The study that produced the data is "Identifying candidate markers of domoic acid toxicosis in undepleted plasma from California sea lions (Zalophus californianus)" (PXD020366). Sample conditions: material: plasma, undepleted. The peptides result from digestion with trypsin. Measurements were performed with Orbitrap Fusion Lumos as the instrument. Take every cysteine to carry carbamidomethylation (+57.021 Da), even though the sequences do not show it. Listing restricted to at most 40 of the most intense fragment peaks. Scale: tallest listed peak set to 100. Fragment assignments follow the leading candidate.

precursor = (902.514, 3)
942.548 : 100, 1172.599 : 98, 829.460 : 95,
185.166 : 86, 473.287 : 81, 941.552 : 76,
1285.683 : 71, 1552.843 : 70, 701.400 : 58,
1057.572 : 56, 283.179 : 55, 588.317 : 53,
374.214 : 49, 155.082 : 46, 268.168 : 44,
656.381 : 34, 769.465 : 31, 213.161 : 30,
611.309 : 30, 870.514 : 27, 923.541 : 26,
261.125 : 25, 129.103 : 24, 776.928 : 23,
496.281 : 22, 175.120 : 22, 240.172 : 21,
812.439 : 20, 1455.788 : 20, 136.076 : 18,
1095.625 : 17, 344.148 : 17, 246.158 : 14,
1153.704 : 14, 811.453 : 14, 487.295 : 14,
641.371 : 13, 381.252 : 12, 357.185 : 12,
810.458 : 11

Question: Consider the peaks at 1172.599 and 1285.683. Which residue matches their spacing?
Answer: The step is 113.084; leucine or isoleucine (L/I) has residue mass 113.084 and matches it.

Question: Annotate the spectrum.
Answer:
175.120 → y1
246.158 → y2
374.214 → y3
473.287 → y4
588.317 → y5
701.400 → y6
829.460 → y7
942.548 → y8
1057.572 → y9
1172.599 → y10
1285.683 → y11
1455.788 → y13
1552.843 → y14
776.928 → y14^2
812.439 → y15^2
213.161 → b2
1153.704 → b11
811.453 → y7-H2O
185.166 → a2
155.082 → internal PG
261.125 → internal PY
268.168 → internal PGI
283.179 → internal PGK
344.148 → internal LDD
381.252 → internal PGIL
487.295 → internal PYIL
496.281 → internal PGILD
611.309 → internal PGILDD
656.381 → internal PGKPYI
136.076 → imm Y

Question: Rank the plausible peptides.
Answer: IVPGKPYILTAPGILDDIQLDVQAR
Match confidence: 0.99

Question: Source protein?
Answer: Complement C4-B-like (LOC113927201, A0A6J2DQU4), residues 244 to 268.

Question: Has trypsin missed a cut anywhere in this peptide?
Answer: None were missed.

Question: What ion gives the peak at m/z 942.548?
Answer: The signal at m/z 942.548 corresponds to y8, namely the last 8 residues (IQLDVQAR), charge 1+.